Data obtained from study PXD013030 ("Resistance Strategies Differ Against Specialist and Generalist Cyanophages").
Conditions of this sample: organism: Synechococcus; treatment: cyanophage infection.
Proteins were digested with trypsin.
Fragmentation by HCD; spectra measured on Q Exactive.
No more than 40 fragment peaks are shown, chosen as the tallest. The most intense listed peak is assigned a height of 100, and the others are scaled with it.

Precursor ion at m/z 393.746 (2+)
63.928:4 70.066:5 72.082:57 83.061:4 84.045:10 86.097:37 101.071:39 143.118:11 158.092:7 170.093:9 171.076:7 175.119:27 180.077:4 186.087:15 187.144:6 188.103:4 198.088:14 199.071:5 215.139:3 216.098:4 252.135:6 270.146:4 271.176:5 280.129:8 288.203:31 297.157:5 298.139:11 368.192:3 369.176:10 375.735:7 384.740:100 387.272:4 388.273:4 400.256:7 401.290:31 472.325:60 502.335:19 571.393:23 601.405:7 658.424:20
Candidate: QSVALLR (prob. 99%)
Modified residues: none; Chemical formula: C34H63N11O10; Theoretical neutral mass: 785.4759 Da; Cleavages seen: 6 of 6; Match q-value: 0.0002; Residues whose order the peaks leave open: none
Marked peaks:
immonium V 72.082
immonium Q-NH3 84.045
immonium L/I 86.097
a1 101.071
y1-NH3 158.092
y1 175.119
a2 188.103
b2-H2O 198.088
b2-NH3 199.071
b2 216.098
y2-NH3 271.176
y2 288.203
b3-H2O 297.157
b3-NH3 298.139
b4-H2O 368.192
b4-NH3 369.176
prec-H2O²⁺ 384.740
y3 401.290
y4 472.325
y5 571.393
y6 658.424